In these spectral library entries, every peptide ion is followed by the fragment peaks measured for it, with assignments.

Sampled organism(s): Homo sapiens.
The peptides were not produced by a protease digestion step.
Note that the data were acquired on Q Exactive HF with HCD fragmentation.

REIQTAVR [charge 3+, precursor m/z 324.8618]
(69.071, 159), (70.066, 199), (72.082, 165) = imm(V), (74.061, 175) = imm(T), (84.046, 822) = imm(E-H2O),
(86.098, 999) = imm(L/I), (100.077, 123), (101.072, 372) = imm(Q), (112.088, 102) = imm(R-NH3), (129.104, 154),
(147.060, 111), (154.088, 762), (169.099, 126), (172.099, 467), (175.121, 611) = y1,
(184.107, 103), (186.126, 504), (197.131, 334), (204.051, 341), (205.644, 189),
(242.662, 131), (245.152, 124), (256.155, 94), (257.163, 101) = y2-NH3, (258.158, 132) = a2,
(270.184, 104), (274.190, 378) = y2, (286.154, 972) = b2, (303.180, 142), (303.850, 143),
(313.181, 179), (343.000, 301), (345.228, 427) = y3, (371.243, 362) = a3, (399.239, 489) = b3,
(416.266, 383), (446.276, 460) = y4, (527.299, 123) = b4, (539.299, 156), (557.309, 191) = y5-NH3
Match confidence: firm, 99%

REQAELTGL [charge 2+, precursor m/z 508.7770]
(72.082, 360), (74.061, 178) = imm(T), (84.046, 87) = imm(E-H2O), (84.082, 260), (86.098, 999) = imm(L/I),
(101.072, 64) = imm(Q), (102.056, 103) = imm(E), (110.073, 153), (120.082, 154), (122.083, 55),
(129.104, 411), (132.103, 381) = y1, (136.077, 66), (143.119, 195), (159.078, 167) = int TG,
(159.114, 47), (171.115, 70) = y2-H2O, (173.130, 104), (187.073, 62), (187.146, 57) = int LT-CO,
(189.089, 61), (189.125, 411) = y2, (197.130, 60) = int LT-H2O, (200.141, 57), (201.125, 55),
(203.105, 177), (213.782, 77), (215.141, 69) = int LT, (217.084, 85), (231.100, 154),
(290.174, 94) = y3, (302.137, 75), (485.252, 66) = b4, (584.348, 49), (614.295, 372) = b5,
(699.385, 69) = a6, (727.380, 126) = b6, (800.434, 67) = a7, (828.430, 103) = b7, (885.452, 104) = b8
Match confidence: firm, 99%